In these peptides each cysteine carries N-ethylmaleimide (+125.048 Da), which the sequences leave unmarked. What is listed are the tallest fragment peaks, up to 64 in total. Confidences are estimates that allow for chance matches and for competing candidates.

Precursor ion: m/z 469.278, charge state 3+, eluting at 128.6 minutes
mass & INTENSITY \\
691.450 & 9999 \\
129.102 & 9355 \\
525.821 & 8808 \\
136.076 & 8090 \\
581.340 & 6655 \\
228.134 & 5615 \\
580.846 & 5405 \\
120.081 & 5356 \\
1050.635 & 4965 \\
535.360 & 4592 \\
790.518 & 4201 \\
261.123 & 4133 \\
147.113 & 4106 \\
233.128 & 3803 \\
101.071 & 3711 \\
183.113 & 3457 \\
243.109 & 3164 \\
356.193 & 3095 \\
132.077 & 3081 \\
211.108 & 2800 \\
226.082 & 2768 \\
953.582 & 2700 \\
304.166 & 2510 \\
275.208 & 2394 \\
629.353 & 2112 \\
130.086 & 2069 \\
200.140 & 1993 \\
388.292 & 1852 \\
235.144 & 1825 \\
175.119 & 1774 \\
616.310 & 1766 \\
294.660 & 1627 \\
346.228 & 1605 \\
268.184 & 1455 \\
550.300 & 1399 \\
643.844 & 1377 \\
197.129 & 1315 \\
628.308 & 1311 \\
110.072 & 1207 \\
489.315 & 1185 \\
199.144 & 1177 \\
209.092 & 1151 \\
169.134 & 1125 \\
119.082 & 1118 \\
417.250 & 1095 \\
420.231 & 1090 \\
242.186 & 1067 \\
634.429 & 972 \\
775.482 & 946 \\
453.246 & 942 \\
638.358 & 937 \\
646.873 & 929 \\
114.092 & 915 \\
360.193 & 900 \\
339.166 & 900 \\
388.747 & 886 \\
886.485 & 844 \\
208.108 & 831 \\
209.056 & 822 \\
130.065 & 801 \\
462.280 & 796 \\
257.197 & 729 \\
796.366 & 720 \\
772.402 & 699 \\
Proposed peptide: LNQPYVGVFLKK - 0.99
PTMs: none
Molecular formula: C68H108N16O16
Monoisotopic mass: 1404.8129 Da
Share of listed intensity explained: 74%
Bond coverage: 11 of 11
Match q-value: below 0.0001
Protein match: Lon protease homolog, mitochondrial (Lon, Q7KUT2)
Protein's organism: Drosophila melanogaster
Neutral mass: 1404.812 Da
Residues the ladder does not order: none
Ion assignments:
ion	m/z
immonium Q	101.071
immonium F	120.081
y1-H2O	129.102
y1-NH3	130.086
immonium Y	136.076
y1	147.113
a2	200.140
b2-NH3	211.108
b2	228.134
internal PY-CO	233.128
internal LK	242.186
internal NQ	243.109
y2-H2O	257.197
internal PY	261.123
y4^2	268.184
y2	275.208
internal GVF	304.166
b3-NH3	339.166
y6^2	346.228
b3	356.193
internal PYV	360.193
y3	388.292
internal GVFL	417.250
b4	453.246
y9^2	525.821
y4	535.360
y10-NH3^2	581.340
b5	616.310
y5	634.429
y11-NH3^2	638.358
y11^2	646.873
y6	691.450
b7	772.402
y7	790.518
y8	953.582
y9	1050.635

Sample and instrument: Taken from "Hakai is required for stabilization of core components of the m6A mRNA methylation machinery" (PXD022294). The sample comes from Drosophila melanogaster. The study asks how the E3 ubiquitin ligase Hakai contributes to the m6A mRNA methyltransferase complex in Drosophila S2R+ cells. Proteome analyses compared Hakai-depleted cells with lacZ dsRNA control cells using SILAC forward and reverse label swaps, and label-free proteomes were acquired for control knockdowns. Sample details: strain: S2R+; material: cells; genotype: control knockdown (lacZ dsRNA). Enzymatic digestion was performed using trypsin. Peptides were fragmented with HCD and the spectra were recorded on Q Exactive Plus.